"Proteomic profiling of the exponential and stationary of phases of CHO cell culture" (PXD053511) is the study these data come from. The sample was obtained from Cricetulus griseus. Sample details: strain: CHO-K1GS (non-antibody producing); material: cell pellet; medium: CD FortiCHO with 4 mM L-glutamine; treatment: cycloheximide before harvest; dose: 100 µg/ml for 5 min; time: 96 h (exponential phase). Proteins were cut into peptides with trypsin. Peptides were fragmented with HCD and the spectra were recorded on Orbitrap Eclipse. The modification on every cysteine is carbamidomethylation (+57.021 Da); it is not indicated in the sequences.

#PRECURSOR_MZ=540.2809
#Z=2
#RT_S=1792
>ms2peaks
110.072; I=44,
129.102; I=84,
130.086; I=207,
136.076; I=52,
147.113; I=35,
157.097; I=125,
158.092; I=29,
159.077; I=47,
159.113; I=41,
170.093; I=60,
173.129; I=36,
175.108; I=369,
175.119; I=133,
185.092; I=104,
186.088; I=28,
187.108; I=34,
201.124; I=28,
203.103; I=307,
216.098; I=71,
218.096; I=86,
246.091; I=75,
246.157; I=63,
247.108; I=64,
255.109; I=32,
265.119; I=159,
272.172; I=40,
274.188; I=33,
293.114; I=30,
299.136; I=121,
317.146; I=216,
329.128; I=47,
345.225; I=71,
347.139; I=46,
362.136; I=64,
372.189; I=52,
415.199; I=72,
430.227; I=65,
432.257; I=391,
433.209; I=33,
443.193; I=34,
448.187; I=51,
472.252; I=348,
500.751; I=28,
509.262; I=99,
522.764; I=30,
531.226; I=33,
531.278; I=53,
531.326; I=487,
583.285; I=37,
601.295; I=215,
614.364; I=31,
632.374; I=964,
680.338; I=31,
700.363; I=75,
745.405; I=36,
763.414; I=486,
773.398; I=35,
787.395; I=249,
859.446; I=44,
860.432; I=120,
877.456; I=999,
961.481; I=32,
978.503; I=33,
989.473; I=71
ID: TTNMTVSAVR (firm, 99%)
Modified residues: none | Molecular formula: C43H78N14O16S | Share of listed intensity explained: 70% | Bonds covered: 9 of 9 | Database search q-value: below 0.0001 | Species: Cricetulus griseus | Order not fixed by the main ion series: none
Fragment ions: 175.119 = y_1 | 274.188 = y_2 | 345.225 = y_3 | 432.257 = y_4 | 531.326 = y_5 | 632.374 = y_6 | 763.414 = y_7 | 877.456 = y_8 | 978.503 = y_9 | 203.103 = b_2 | 317.146 = b_3 | 448.187 = b_4 | 158.092 = y_1-NH3 | 614.364 = y_6-H2O | 745.405 = y_7-H2O | 859.446 = y_8-H2O | 860.432 = y_8-NH3 | 430.227 = y_8-H2O 2+ | 961.481 = y_9-NH3 | 185.092 = b_2-H2O | 299.136 = b_3-H2O | 531.226 = b_5-H2O | 175.108 = a_2 | 531.278 = p-H2O 2+ | 159.077 = SA internal | 159.113 = VS-CO internal | 173.129 = TV-CO internal | 187.108 = VS internal | 201.124 = TV internal | 216.098 = TN internal | 218.096 = NM-CO internal | 246.091 = NM internal | 329.128 = TNM-H2O internal | 347.139 = TNM internal
Probably co-isolated: EYSVEPEAR (2+, m/z 540.26): 246.157 = y_2 | 293.114 = b_2 | 472.252 = y_4 | 601.295 = y_5 | 700.363 = y_6 | 787.395 = y_7